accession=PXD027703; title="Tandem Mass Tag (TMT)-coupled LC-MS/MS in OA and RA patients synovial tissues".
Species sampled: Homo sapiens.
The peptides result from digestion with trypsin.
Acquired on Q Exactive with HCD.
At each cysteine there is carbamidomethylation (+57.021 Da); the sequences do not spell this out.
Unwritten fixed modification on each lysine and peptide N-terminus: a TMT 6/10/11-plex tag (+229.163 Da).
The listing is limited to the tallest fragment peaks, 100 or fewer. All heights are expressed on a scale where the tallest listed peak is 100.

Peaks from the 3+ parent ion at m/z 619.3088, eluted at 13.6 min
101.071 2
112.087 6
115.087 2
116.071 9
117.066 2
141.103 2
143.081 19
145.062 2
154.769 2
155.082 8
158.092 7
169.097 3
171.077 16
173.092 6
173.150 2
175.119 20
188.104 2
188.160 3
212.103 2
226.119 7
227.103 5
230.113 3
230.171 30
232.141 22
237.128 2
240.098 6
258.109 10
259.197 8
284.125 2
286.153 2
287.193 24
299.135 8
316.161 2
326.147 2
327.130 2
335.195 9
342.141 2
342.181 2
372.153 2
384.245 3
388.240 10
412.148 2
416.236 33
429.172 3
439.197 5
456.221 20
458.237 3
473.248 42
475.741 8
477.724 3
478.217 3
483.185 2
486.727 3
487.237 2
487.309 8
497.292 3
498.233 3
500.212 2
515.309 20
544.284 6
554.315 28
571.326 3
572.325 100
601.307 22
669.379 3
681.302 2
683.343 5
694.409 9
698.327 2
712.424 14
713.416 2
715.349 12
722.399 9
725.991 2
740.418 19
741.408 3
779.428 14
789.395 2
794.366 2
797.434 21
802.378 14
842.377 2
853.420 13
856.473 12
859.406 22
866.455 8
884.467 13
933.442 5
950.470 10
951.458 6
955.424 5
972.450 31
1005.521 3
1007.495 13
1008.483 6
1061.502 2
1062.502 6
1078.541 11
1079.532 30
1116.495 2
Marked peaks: {"y1": 175.119, "y4": 473.248, "y4(2+)": 237.128, "y5": 544.284, "y6": 601.307, "y7": 715.349, "y8": 802.378, "y9": 859.406, "y10": 972.450, "y10(2+)": 486.727, "y12": 1116.495, "b1": 287.193, "b2": 416.236, "b3": 515.309, "b4": 572.325, "b5": 669.379, "b6": 740.418, "b7": 797.434, "b8": 884.467, "y1-NH3": 158.092, "y2-NH3": 286.153, "y4-NH3": 456.221, "y7-NH3": 698.327, "y9-NH3": 842.377, "y10-NH3": 955.424, "y10-H2O(2+)": 477.724, "y10-NH3(2+)": 478.217, "b3-H2O": 497.292, "b4-H2O": 554.315, "b6-H2O": 722.399, "b7-H2O": 779.428, "b8-H2O": 866.455, "a1": 259.197, "a2": 388.240, "a3": 487.309, "a6": 712.424, "a8": 856.473, "int GS-CO": 117.066, "int PA-CO": 141.103, "int P[Oxidation]G-CO": 143.081, "int GS": 145.062, "int GP": 155.082, "int PA": 169.097, "int P[Oxidation]G": 171.077, "int GPA": 226.119, "int GSP[Oxidation]-H2O": 240.098, "int GSP[Oxidation]": 258.109, "int P[Oxidation]GQ": 299.135, "int P[Oxidation]GSN": 372.153, "int P[Oxidation]GSNG": 429.172, "int P[Oxidation]GSNGA": 500.212, "Imm-Q": 101.071, "Imm-R-NH3": 112.087, "whole tag": 230.171}
ID: GEVGPAGSP[Oxidation]GSNGAP[Oxidation]GQR [fair]
Observed mass: 1854.905 Da